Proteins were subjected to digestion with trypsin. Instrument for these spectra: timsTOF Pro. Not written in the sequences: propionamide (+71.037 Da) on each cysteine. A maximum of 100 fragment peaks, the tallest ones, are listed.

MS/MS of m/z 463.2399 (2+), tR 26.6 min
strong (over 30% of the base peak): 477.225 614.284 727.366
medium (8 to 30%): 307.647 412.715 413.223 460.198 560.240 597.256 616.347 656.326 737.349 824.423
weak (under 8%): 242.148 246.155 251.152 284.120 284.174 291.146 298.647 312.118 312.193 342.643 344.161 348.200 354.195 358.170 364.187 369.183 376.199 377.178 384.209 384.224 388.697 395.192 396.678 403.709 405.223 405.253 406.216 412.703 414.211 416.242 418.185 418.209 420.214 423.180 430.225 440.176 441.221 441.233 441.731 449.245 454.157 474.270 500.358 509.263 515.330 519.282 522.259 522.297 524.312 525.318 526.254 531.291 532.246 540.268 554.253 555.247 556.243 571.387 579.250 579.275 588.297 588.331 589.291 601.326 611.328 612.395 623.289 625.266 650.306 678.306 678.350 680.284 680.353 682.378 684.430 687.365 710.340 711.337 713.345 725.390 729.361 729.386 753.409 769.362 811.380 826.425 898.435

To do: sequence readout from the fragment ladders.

Precursor m/z 463.2399 at 2+ works out to 924.465 Da neutral mass.

y series (read from the C-terminus; start 19.018, water plus a proton):
y2 246.155: +227.137 = a gap consistent with A + R, or L/I + N, or Q + V
y4 477.225: +231.070 = a gap consistent with C(+71.04) + G
y5 614.284: +137.059 = H
y6 727.366: +113.082 = L/I
y7 824.423: +97.057 = P
Subtract the last y ion from the whole peptide (MH+): 101.05 = T

Reading the b ions from the N-terminus, with a proton (1.007) as the start:
b(n) 312.193: +311.186 = a gap, left open
b(n) 449.245: +137.052 = H
b(n) 623.289: +174.044 = C(+71.04)
MH+ - H2O - last b ion: 284.17 = a gap consistent with Q + R

Between the cleavages of b 623.289 and y 246.155, by the precursor mass: 57.04 = G

Putting the steps together: TPLHCG[227.137 Da]. This is not a full sequence. Read L as L or I.

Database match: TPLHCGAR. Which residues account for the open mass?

The gap of 227.137 is AR, calculated 227.138.
Total: 924.460 Da calculated, 924.465 Da from the precursor.

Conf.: 99%
Peak assignments: 246.155: y2, 477.225: y4, 614.284: y5, 307.647: y5(2+), 727.366: y6, 364.187: y6(2+), 824.423: y7, 412.715: y7(2+), 312.193: b3, 449.245: b4, 623.289: b5, 460.198: y4-NH3, 597.256: y5-NH3, 710.340: y6-NH3, 251.152: internal-LH, 440.176: internal-HCGA, 579.275: internal-PLHCG, 650.306: internal-PLHCGA